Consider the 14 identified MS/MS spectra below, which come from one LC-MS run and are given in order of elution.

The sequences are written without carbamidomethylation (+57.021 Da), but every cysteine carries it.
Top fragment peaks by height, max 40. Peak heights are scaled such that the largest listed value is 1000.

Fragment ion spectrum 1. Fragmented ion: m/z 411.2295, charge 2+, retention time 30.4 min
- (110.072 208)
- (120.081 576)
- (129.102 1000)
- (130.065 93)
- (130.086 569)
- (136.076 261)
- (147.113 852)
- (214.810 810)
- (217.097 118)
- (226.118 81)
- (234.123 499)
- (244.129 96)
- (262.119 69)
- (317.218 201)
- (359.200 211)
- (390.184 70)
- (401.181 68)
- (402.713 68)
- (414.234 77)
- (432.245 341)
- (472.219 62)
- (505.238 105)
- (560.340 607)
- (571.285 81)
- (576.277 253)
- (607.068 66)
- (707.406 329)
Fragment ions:
- 147.113: y1+ +K
- 317.218: y3+ +AV
- 432.245: y4+ +D
- 560.340: y5+ +K
- 707.406: y6+ +F
- 262.119: b2+ +NF
- 505.238: b4+ +KD
- 576.277: b5+ +A
- 129.102: y1-H2O+
- 130.086: y1-NH3+
- 414.234: y4-H2O+
- 234.123: a2+
- 402.713: parent-NH3++
- 244.129: int(KD)
- 120.081: imm(F)
Candidates, best first:
  NFKDAVK - 99%
Precursor error: +0.2 ppm | Bond coverage: 6 of 6 | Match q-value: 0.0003 | Stretches of unproven order: none

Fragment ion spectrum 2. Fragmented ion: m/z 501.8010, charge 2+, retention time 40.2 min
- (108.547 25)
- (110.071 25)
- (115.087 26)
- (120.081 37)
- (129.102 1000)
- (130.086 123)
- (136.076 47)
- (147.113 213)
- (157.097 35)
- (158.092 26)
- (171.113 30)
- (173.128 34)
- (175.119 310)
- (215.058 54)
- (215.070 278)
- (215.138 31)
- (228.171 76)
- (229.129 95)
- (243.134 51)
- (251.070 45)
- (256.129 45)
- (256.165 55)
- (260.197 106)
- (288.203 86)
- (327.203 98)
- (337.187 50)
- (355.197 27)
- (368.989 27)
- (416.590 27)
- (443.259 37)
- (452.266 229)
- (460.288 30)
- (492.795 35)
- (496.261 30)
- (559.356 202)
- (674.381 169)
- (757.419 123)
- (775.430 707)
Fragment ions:
- 175.119: y1+ +R
- 288.203: y2+ +I
- 460.288: y4+ +AT
- 559.356: y5+ +V
- 674.381: y6+ +D
- 775.430: y7+ +T
- 452.266: y8++ +K
- 228.171: b2+ +VK
- 158.092: y1-NH3+
- 443.259: y4-NH3+
- 757.419: y7-H2O+
- 492.795: parent-H2O++
- 171.113: int(VA)
- 215.138: int(TI)
Candidates, best first:
  VKTDVATIR - 99%
Precursor error: +0.5 ppm | Bond coverage: 7 of 8 | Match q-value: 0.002 | Stretches of unproven order: A6-T7

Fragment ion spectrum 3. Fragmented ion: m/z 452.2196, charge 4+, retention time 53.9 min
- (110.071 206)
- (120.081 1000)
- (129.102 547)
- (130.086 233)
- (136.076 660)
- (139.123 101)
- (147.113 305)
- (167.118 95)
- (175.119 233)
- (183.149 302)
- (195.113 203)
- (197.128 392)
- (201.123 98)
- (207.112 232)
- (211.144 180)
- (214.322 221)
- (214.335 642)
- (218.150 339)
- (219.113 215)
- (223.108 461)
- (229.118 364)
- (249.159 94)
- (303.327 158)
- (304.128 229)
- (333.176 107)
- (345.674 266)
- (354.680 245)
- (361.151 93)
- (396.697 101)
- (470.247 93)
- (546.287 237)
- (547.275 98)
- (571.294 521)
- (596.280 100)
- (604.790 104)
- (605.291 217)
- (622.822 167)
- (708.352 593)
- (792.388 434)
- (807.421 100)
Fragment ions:
- 175.119: y1+ +R
- 470.247: y4+ +THG
- 571.294: y5+ +T
- 708.352: y6+ +H
- 354.680: y6++
- 807.421: y7+ +V
- 547.275: y10++ +ANT
- 604.790: y11++ +D
- 345.674: y6-H2O++
- 596.280: y11-NH3++
- 304.128: b3-H2O+
- 207.112: a2+
- 201.123: int(TV)
- 229.118: int(ID)
- 110.071: imm(H)
- 120.081: imm(F)
- 136.076: imm(Y)
Candidates, best first:
  FSSYIDANTVHTTHGR - 90%
Precursor error: +0.0 ppm | Bond coverage: 7 of 15 | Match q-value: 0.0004 | Stretches of unproven order: F1-I5, A7-T9, T13-G15

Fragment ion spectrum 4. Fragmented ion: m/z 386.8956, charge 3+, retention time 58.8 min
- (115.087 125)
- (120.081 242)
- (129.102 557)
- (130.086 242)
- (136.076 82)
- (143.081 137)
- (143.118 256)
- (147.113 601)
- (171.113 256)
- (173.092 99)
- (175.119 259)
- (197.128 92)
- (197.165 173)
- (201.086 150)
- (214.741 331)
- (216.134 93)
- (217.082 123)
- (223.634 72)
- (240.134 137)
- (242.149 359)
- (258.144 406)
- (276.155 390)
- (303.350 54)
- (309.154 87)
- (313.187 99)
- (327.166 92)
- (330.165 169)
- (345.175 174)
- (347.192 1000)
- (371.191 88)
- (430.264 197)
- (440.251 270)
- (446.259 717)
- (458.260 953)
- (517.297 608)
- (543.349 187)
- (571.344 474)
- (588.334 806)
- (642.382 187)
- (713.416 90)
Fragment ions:
- 147.113: y1+ +K
- 276.155: y2+ +E
- 347.192: y3+ +A
- 446.259: y4+ +V
- 223.634: y4++
- 517.297: y5+ +A
- 588.334: y6+ +A
- 216.134: b2+ +KS
- 345.175: b3+ +E
- 173.092: b3++
- 458.260: b4+ +L
- 571.344: b5+ +I
- 642.382: b6+ +A
- 713.416: b7+ +A
- 129.102: y1-H2O+
- 130.086: y1-NH3+
- 258.144: y2-H2O+
- 330.165: y3-NH3+
- 327.166: b3-H2O+
- 440.251: b4-H2O+
- 430.264: a4+
- 543.349: a5+
- 115.087: int(AA-CO)
- 143.081: int(AA)
- 143.118: int(AV-CO)
- 171.113: int(AV)
- 201.086: int(AE)
- 217.082: int(SE)
- 242.149: int(AAV)
- 313.187: int(AAVA)
- 371.191: int(AVAE)
Candidates, best first:
  KSELIAAVAEK - 99%
Precursor error: -0.5 ppm | Bond coverage: 9 of 10 | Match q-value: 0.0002 | Stretches of unproven order: K1-S2

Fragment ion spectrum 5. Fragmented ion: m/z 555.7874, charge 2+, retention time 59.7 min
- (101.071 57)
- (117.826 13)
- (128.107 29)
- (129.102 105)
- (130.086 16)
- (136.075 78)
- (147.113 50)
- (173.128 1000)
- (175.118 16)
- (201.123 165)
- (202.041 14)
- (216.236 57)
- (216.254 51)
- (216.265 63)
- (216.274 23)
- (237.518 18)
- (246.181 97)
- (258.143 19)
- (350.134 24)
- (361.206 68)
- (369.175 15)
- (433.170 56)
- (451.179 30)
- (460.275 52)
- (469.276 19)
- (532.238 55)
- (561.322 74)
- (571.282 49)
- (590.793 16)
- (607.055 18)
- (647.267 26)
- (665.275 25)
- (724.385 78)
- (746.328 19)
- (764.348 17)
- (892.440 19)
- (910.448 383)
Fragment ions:
- 147.113: y1+ +K
- 246.181: y2+ +V
- 361.206: y3+ +D
- 460.275: y4+ +V
- 561.322: y5+ +T
- 724.385: y6+ +Y
- 910.448: y8+ +GE
- 201.123: b2+ +TV
- 258.143: b3+ +G
- 129.102: y1-H2O+
- 130.086: y1-NH3+
- 892.440: y8-H2O+
- 369.175: b4-H2O+
- 532.238: b5-H2O+
- 173.128: a2+
- 350.134: int(GEY)
- 451.179: int(GEYT)
- 136.075: imm(Y)
Candidates, best first:
  TVGEYTVDVK - 99%
Precursor error: -0.2 ppm | Bond coverage: 8 of 9 | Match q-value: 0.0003 | Stretches of unproven order: T1-V2

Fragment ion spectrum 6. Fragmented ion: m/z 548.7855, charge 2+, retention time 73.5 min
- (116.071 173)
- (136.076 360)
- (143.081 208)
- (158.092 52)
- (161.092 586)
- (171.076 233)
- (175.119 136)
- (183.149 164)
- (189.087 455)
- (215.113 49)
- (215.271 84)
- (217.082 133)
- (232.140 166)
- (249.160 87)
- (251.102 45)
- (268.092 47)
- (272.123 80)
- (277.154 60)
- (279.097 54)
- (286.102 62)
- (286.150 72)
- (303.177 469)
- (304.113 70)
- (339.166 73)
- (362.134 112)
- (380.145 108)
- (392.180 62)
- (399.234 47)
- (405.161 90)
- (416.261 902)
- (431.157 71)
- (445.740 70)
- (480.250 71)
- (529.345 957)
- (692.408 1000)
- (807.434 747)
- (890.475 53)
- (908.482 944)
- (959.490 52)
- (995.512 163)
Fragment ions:
- 175.119: y1+ +R
- 232.140: y2+ +G
- 303.177: y3+ +A
- 416.261: y4+ +L
- 529.345: y5+ +L
- 692.408: y6+ +Y
- 807.434: y7+ +D
- 908.482: y8+ +T
- 995.512: y9+ +S
- 189.087: b2+ +TS
- 405.161: b4+ +TD
- 158.092: y1-NH3+
- 215.113: y2-NH3+
- 286.150: y3-NH3+
- 399.234: y4-NH3+
- 890.475: y8-H2O+
- 445.740: y8-H2O++
- 171.076: b2-H2O+
- 272.123: b3-H2O+
- 161.092: a2+
- 217.082: int(TD)
- 249.160: int(YL-CO)
- 251.102: int(DY-CO)
- 277.154: int(YL)
- 279.097: int(DY)
- 286.102: int(STD-H2O)
- 304.113: int(STD)
- 362.134: int(TDY-H2O)
- 380.145: int(TDY)
- 392.180: int(DYL)
- 136.076: imm(Y)
Candidates, best first:
  TSTDYLLAGR - 99%
Precursor error: +0.4 ppm | Bond coverage: 9 of 9 | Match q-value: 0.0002 | Stretches of unproven order: none

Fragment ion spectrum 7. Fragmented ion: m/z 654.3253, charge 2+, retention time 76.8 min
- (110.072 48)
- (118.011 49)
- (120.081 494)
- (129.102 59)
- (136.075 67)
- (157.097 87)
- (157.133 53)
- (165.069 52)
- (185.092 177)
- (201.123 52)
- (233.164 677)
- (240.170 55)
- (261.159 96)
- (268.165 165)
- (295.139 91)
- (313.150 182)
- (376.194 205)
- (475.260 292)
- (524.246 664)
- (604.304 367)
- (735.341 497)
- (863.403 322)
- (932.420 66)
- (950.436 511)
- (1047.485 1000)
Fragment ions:
- 376.194: y3+ +SNR
- 475.260: y4+ +V
- 604.304: y5+ +E
- 735.341: y6+ +M
- 863.403: y7+ +Q
- 950.436: y8+ +S
- 1047.485: y9+ +P
- 524.246: y9++
- 261.159: b2+ +FL
- 932.420: y8-H2O+
- 233.164: a2+
- 157.097: int(PS-CO)
- 185.092: int(PS)
- 295.139: int(PSQ-H2O)
- 313.150: int(PSQ)
- 120.081: imm(F)
Candidates, best first:
  FLPSQMEVSNR - 99%
Precursor error: +1.6 ppm | Bond coverage: 7 of 10 | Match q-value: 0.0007 | Stretches of unproven order: F1-L2, S9-R11

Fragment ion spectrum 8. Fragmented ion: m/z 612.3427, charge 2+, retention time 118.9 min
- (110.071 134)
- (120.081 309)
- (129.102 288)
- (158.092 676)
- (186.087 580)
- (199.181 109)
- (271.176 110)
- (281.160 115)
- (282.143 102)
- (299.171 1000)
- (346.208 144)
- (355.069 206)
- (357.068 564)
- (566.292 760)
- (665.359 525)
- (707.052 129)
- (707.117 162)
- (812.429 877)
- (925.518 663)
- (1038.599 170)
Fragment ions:
- 346.208: y3+ +QAK
- 566.292: y5+ +GY
- 665.359: y6+ +V
- 812.429: y7+ +F
- 925.518: y8+ +L
- 1038.599: y9+ +L
- 186.087: b2+ +NA
- 299.171: b3+ +L
- 129.102: y1-H2O+
- 281.160: b3-H2O+
- 282.143: b3-NH3+
- 158.092: a2+
- 271.176: a3+
- 120.081: imm(F)
Candidates, best first:
  NALLFVGYQAK - 99%
Precursor error: -0.1 ppm | Bond coverage: 6 of 10 | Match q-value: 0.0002 | Stretches of unproven order: N1-A2, G7-Y8, Q9-K11

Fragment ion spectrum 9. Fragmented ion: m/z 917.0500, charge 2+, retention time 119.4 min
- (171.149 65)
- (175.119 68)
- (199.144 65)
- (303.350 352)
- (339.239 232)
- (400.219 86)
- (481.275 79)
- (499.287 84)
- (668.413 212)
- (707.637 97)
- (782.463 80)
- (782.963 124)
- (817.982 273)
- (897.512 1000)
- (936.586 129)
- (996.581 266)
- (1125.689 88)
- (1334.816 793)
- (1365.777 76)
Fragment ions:
- 175.119: y1+ +R
- 897.512: y9+
- 996.581: y10+ +V
- 1334.816: y13+ +PIK
- 782.463: y16++ +TGA
- 817.982: y17++ +A
- 199.144: b2+ +VV
- 499.287: b6+
- 936.586: b10+
- 481.275: b6-H2O+
- 171.149: a2+
- 339.239: int(PIK)
- 782.963: y16++ iso1
Candidates, best first:
  VVATGAPIKVPVGEAVLGR - 90%
Precursor error: -1.6 ppm | Bond coverage: 6 of 18 | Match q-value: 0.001 | Stretches of unproven order: T4-A6, P7-K9, P11-G18

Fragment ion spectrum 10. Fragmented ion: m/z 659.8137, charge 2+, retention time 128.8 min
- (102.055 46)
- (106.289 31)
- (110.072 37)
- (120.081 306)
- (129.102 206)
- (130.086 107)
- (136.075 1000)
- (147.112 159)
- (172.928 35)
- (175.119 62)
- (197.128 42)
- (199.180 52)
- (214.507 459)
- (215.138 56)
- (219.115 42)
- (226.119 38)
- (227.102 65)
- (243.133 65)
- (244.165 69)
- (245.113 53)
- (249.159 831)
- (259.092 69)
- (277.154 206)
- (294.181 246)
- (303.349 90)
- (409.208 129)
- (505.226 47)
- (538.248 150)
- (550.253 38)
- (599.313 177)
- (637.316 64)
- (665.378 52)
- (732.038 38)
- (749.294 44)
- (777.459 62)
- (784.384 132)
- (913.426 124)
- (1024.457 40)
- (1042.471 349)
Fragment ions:
- 147.112: y1+ +K
- 294.181: y2+ +F
- 409.208: y3+ +D
- 538.248: y4+ +E
- 637.316: y5+ +V
- 784.384: y6+ +F
- 913.426: y7+ +E
- 1042.471: y8+ +E
- 277.154: b2+ +YL
- 129.102: y1-H2O+
- 130.086: y1-NH3+
- 1024.457: y8-H2O+
- 249.159: a2+
- 215.138: int(LE-CO)
- 243.133: int(LE)
- 259.092: int(EE)
- 505.226: int(EEFV)
- 102.055: imm(E)
- 120.081: imm(F)
- 136.075: imm(Y)
Candidates, best first:
  YLEEFVEDFK - 99%
Precursor error: -0.0 ppm | Bond coverage: 8 of 9 | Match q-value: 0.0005 | Stretches of unproven order: Y1-L2

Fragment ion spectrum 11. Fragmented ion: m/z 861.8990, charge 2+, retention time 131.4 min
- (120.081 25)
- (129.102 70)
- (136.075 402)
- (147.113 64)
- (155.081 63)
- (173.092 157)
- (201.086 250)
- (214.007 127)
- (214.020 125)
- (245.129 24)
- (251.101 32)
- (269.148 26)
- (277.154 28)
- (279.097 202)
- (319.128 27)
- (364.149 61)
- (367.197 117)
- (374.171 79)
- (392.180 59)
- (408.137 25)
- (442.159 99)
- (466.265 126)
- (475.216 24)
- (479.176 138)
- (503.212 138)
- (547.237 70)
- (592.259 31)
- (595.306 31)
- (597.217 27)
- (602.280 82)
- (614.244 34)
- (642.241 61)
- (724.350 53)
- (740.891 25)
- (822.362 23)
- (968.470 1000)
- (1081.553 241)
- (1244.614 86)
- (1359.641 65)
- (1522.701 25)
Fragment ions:
- 147.113: y1+ +K
- 367.197: y3+ +GY
- 466.265: y4+ +V
- 595.306: y5+ +E
- 724.350: y6+ +E
- 968.470: y8+ +PF
- 1081.553: y9+ +L
- 1244.614: y10+ +Y
- 1359.641: y11+ +D
- 1522.701: y12+ +Y
- 201.086: b2+ +AE
- 364.149: b3+ +Y
- 479.176: b4+ +D
- 642.241: b5+ +Y
- 129.102: y1-H2O+
- 173.092: a2+
- 614.244: a5+
- 245.129: int(PF)
- 251.101: int(YD-CO)
- 277.154: int(YL)
- 279.097: int(YD)
- 374.171: int(PFE)
- 392.180: int(DYL)
- 408.137: int(EYD)
- 442.159: int(YDY)
- 503.212: int(PFEE)
- 602.280: int(PFEEV)
- 120.081: imm(F)
- 136.075: imm(Y)
Candidates, best first:
  AEYDYLPFEEVGYK - 99%
Precursor error: +0.6 ppm | Bond coverage: 10 of 13 | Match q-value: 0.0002 | Stretches of unproven order: A1-E2, P7-F8, G12-Y13

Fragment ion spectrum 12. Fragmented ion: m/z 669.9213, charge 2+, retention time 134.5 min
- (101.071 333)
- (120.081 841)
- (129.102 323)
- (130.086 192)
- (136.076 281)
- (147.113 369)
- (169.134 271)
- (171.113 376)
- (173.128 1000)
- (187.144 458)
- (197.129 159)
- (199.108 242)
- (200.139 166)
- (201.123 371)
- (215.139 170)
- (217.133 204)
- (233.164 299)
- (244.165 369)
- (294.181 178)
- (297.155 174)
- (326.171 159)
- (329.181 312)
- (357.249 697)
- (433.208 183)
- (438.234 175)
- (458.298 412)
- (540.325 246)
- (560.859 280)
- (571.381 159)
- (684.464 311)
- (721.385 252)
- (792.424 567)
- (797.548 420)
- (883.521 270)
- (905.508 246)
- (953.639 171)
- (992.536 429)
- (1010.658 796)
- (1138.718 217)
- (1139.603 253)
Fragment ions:
- 147.113: y1+ +K
- 357.249: y3+ +PL
- 458.298: y4+ +T
- 571.381: y5+ +I
- 684.464: y6+ +L
- 797.548: y7+ +L
- 953.639: y9+ +GV
- 1010.658: y10+ +G
- 1138.718: y11+ +Q
- 201.123: b2+ +SL
- 329.181: b3+ +Q
- 129.102: y1-H2O+
- 130.086: y1-NH3+
- 560.859: y11-H2O++
- 173.128: a2+
- 171.113: int(TP-CO)
- 187.144: int(IT-CO)
- 197.129: int(IT-H2O)
- 199.108: int(TP)
- 215.139: int(IT)
- 101.071: imm(Q)
Candidates, best first:
  SLQGGVLLITPLK - 99%
Precursor error: -0.1 ppm | Bond coverage: 9 of 12 | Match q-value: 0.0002 | Stretches of unproven order: S1-L2, G5-V6, P11-L12

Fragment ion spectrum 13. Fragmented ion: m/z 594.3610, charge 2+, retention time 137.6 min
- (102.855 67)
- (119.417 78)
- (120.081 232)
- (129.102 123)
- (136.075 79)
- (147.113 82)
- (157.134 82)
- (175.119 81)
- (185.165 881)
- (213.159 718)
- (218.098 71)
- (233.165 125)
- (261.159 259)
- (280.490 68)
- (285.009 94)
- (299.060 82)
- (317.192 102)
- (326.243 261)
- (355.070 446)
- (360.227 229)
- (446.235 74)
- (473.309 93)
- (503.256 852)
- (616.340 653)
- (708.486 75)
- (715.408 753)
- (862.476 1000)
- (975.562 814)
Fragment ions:
- 175.119: y1+ +R
- 317.192: y3+ +AA
- 446.235: y4+ +E
- 503.256: y5+ +G
- 616.340: y6+ +L
- 715.408: y7+ +V
- 862.476: y8+ +F
- 975.562: y9+ +I
- 213.159: b2+ +LV
- 326.243: b3+ +I
- 473.309: b4+ +F
- 185.165: a2+
- 233.165: int(IF-CO)
- 261.159: int(IF)
- 360.227: int(VIF)
- 120.081: imm(F)
Candidates, best first:
  LVIFVLGEAAR - 99%
Precursor error: +0.0 ppm | Bond coverage: 8 of 10 | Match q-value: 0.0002 | Stretches of unproven order: L1-V2

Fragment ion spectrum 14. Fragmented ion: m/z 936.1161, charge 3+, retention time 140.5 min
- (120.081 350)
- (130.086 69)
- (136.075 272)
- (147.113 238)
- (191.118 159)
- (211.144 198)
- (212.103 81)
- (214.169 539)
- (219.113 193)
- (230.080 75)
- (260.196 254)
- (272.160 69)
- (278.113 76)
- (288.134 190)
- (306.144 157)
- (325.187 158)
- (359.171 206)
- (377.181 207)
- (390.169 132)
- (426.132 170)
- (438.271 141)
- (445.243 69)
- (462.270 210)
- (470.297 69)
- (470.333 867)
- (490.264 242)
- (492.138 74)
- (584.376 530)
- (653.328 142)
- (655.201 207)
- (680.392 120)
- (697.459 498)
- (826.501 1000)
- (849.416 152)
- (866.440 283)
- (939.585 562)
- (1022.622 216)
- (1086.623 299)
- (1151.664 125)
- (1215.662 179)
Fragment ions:
- 147.113: y1+ +K
- 260.196: y2+ +I
- 470.333: y4+ +PL
- 584.376: y5+ +N
- 697.459: y6+ +I
- 826.501: y7+ +E
- 939.585: y8+ +I
- 470.297: y8++
- 1086.623: y9+ +M(ox)
- 1215.662: y10+ +E
- 219.113: b2+ +FA
- 306.144: b3+ +S
- 377.181: b4+ +A
- 490.264: b5+ +L
- 653.328: b6+ +Y
- 866.440: b8+ +NV
- 130.086: y1-NH3+
- 1022.622: y9-CH4SO+
- 1151.664: y10-CH4SO+
- 288.134: b3-H2O+
- 359.171: b4-H2O+
- 849.416: b8-NH3+
- 191.118: a2+
- 462.270: a5+
- 211.144: int(PL)
- 212.103: int(NP)
- 272.160: int(SAL)
- 278.113: int(YN)
- 325.187: int(INP)
- 390.169: int(EM(ox)I)
- 426.132: int(YM(ox)D)
- 438.271: int(INPL)
- 492.138: int(M(ox)DND)
- 120.081: imm(F)
- 136.075: imm(Y)
Candidates, best first:
  FASALYNVYM(ox)DNDAEM(ox)IEINPLIK - 99%
Precursor error: +0.8 ppm | Bond coverage: 15 of 23 | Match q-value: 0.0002 | Stretches of unproven order: F1-A2, N7-V8, Y9-A14, P21-L22

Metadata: Origin (species): Nautilia sp. PV-1. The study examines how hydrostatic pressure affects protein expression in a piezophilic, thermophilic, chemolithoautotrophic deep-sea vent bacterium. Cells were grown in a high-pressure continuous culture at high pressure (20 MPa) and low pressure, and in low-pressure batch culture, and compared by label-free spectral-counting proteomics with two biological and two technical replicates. The sample: strain: PV-1; material: cells; genome: NZ_CP026530. Digest: trypsin. The data come from Q Exactive HF.